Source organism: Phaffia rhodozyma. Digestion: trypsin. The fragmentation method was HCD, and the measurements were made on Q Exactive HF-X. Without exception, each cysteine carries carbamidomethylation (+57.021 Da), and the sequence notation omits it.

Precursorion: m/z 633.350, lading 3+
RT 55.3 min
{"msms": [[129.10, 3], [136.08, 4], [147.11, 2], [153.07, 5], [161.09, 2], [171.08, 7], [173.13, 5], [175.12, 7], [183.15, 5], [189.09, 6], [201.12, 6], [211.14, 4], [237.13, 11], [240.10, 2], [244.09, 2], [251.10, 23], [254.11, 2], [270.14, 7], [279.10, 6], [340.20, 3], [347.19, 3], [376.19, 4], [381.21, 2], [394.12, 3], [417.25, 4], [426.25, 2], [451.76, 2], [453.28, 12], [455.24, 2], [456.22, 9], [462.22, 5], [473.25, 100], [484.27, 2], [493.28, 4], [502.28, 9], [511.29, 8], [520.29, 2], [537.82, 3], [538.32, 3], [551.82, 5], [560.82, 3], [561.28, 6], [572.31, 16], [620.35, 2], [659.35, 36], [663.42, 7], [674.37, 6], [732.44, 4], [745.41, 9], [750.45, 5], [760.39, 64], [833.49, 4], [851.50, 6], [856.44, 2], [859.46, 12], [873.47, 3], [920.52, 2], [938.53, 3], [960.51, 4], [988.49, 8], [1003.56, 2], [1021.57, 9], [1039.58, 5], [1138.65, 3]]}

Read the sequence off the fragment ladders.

Precursor neutral mass is 1897.028 Da (m/z 633.350, charge state 3+).

y series, C-terminal end first, starting from the mass of water plus a proton (19.018):
y1 175.12: +156.10 = R
y3 376.19: +201.07 = a gap, perhaps N + S
y4 473.25: +97.06 = P
y5 572.31: +99.06 = V
y6 659.35: +87.04 = S
y7 760.39: +101.04 = T
y8 859.46: +99.07 = V
y9 960.51: +101.05 = T
Remainder from the last y ion to MH+: 937.53 = a gap (residues unknown)

b series | from N-terminus | start H+ (1.007):
b ion 340.20: +339.19 = a gap (residues unknown)
b ion 453.28: +113.08 = L/I
b ion 663.42: +210.14 = a gap, perhaps L/I + P
b ion 750.45: +87.03 = S
b ion 851.50: +101.05 = T
b ion 938.53: +87.03 = S
b ion 1039.58: +101.05 = T
b ion 1138.65: +99.07 = V

Partial sequence: <339.19>L<210.14>STSTVTSVP<201.07>R. Mass does not tell L from I, so L stands for either.

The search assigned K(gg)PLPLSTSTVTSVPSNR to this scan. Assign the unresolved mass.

K(gg)P accounts for the 339.19 gap (calc. 339.191).
PL accounts for the 210.14 gap (calc. 210.137).
SN accounts for the 201.07 gap (calc. 201.075).
Peptide mass: 1897.027 Da (calculated).

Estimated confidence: 98%
Labelled peaks:
y1 175.12
y3 376.19
y4 473.25
y4++ 237.13
y5 572.31
y6 659.35
y7 760.39
y8 859.46
y9 960.51
b2 340.20
b3 453.28
b5 663.42
b6 750.45
b7 851.50
b7++ 426.25
b8 938.53
b9 1039.58
b9++ 520.29
b10 1138.65
b11++ 620.35
y4-H2O 455.24
y4-NH3 456.22
b6-H2O 732.44
b7-H2O 833.49
b7-H2O++ 417.25
b8-H2O 920.52
b9-H2O 1021.57
b9-H2O++ 511.29
b10-H2O++ 560.82
int(ST-CO) 161.09
int(ST-H2O) 171.08
int(LS-CO) 173.13
int(PL-CO) 183.15
int(ST) 189.09
int(LS) 201.12
int(PL) 211.14
Likely also present: DYDQALVDAEK/2 at m/z 633.80, with y1 147.11, b2 279.10, y3 347.19, b3 394.12, y4 462.22, y5 561.28, y6 674.37, y7 745.41, y8 873.47, y9 988.49